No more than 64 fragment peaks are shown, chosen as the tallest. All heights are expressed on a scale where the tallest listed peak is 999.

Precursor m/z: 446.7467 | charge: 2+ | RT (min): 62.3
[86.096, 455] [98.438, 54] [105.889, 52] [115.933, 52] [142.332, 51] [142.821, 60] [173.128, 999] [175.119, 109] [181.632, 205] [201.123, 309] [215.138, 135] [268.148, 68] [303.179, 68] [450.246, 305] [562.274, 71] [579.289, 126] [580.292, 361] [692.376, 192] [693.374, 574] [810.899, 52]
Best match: SLLEFGAR - confident
Calculated monoisotopic mass: 891.4814 Da
Share of listed intensity explained: 60%
Backbone bonds with an ion: 5 of 7
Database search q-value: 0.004
Measured neutral mass: 891.479 Da
Labelled peaks: y1+ 175.12 | y3+ 303.18 | y4+ 450.25 | y5+ 579.29 | y6+ 692.38 | b2+ 201.12 | a2+ 173.13 | Imm-L/I 86.10

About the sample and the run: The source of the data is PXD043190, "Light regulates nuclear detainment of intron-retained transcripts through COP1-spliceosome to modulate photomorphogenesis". Sample species: Arabidopsis thaliana. Conditions of this sample: genotype: DCS2 overexpression (YFP tag); treatment: immunoprecipitation bait DCS2 (YFP tag). Enzymatic digestion was performed using trypsin. Tandem mass spectra were obtained on Orbitrap Fusion by means of HCD fragmentation.